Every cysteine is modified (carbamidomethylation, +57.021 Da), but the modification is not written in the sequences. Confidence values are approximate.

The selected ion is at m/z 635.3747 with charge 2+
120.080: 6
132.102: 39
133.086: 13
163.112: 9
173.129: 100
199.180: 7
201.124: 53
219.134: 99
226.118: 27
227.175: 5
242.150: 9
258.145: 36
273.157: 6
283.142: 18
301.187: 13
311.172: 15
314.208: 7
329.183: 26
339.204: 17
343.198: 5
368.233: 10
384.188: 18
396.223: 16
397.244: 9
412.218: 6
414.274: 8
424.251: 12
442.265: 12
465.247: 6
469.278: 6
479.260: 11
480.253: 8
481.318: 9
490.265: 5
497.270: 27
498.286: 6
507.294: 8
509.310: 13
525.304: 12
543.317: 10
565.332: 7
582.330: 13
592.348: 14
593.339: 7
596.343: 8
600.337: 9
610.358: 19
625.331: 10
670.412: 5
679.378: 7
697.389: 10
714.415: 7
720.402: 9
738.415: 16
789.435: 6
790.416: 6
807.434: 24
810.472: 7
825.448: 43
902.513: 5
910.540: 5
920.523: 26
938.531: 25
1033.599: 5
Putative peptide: SLGALTGPQLLSL [almost certain]
Modified residues: none
Chemical formula: C57H100N14O18
Calculated mass: 1268.7340 Da
Matched intensity: 73%
Bonds covered: 11 of 12
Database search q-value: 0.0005
Source protein: Nucleolar protein 9 (NOP9, Q86U38)
Position in protein: 505-517
Species: Homo sapiens
Identified fragments: y1 132.102; a2 173.129; int(LL-CO) 199.180; b2 201.124; y2 219.134; int(PQ) 226.118; int(LL) 227.175; int(QL) 242.150; b3 258.145; int(GPQ) 283.142; a4 301.187; b4-H2O 311.172; y3-H2O 314.208; b4 329.183; int(PQL) 339.204; int(GALT) 343.198; int(TGPQ) 384.188; int(GPQL) 396.223; a5 414.274; b5-H2O 424.251; b5 442.265; b6-H2O 525.304; b6 543.317; b7-H2O 582.330; b7 600.337; y6 670.412; b8-H2O 679.378; b8 697.389; b9-H2O 807.434; y8-H2O 810.472; b9 825.448; a10 910.540; b10-H2O 920.523; b10 938.531; b11-H2O 1033.599

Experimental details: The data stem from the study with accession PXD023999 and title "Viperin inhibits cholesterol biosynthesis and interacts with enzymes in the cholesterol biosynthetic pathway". The biological material was derived from Homo sapiens. The sample: strain: HEK293T; material: cells; genotype: 3x-FLAG-viperin overexpression; treatment: anti-FLAG pull-down; extract: anti-FLAG immunoprecipitation. Digestion of the proteins employed trypsin. Fragmentation: HCD; instrument: Orbitrap Fusion.